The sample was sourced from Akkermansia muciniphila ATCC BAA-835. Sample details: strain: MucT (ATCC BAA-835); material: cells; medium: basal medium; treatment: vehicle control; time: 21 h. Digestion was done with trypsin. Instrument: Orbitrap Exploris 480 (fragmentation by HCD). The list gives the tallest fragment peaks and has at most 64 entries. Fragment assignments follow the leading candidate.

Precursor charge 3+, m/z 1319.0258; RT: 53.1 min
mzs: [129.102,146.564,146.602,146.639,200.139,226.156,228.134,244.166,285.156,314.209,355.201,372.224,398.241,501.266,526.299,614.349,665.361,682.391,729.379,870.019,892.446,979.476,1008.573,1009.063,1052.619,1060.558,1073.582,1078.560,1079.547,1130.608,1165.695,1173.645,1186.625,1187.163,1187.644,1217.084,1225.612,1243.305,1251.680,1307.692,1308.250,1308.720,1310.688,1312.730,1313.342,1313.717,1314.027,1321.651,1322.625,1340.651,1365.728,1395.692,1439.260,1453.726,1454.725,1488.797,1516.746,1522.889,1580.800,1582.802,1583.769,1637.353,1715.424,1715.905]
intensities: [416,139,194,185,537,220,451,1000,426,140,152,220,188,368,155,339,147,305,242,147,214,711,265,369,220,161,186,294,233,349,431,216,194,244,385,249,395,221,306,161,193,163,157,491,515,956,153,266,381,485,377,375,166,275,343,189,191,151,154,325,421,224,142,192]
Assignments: no assignments
Call: not identified
Neutral mass: 3954.056 Da